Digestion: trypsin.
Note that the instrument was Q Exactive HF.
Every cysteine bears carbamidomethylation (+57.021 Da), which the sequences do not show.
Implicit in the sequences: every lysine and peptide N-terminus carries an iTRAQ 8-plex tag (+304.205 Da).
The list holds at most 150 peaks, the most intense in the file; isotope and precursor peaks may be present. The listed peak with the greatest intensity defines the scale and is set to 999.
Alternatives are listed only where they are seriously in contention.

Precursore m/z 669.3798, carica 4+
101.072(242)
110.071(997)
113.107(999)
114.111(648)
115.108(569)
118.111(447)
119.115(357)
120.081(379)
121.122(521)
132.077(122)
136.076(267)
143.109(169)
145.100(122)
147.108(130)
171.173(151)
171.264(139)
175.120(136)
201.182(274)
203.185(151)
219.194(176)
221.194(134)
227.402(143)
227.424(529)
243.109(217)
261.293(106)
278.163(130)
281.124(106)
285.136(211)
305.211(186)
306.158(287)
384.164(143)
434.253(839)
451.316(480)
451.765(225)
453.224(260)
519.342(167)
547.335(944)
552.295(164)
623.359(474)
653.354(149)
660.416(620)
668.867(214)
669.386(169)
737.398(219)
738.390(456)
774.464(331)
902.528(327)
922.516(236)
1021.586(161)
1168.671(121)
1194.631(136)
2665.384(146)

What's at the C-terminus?
K (lysine).

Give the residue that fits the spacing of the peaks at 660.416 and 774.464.
The gap comes to 114.048. The residue that fits is asparagine (N), residue mass 114.043.

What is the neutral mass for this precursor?
The expression (m/z − 1.00728) × 4 evaluates to 2673.490 Da.

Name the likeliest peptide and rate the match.
ELLNQVSIPAHFVALN[Deamidated]GDK [confident]

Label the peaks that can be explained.
y(1) 451.316
y(3) 623.359
y(4) 738.390
y(6) 922.516
y(7) 1021.586
y(9)++ 653.354
y(11)++ 737.398
b(1) 434.253
b(2) 547.335
b(3) 660.416
b(4) 774.464
b(5) 902.528
a(2) 519.342
internal-NQ 243.109
internal-HF 285.136
internal-PAHF 453.224
Q immonium 101.072
H immonium 110.071
intact tag 305.211
reporter 113.107
reporter 114.111
reporter 115.108
reporter 118.111
reporter 119.115
reporter 121.122

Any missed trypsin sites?
Missed cleavages: none.

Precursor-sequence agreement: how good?
The calculated value is m/z 669.3811, and the resulting error is -1.9 ppm.

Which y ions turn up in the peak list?
y1, y3, y4, y6, y7, y9 and y11.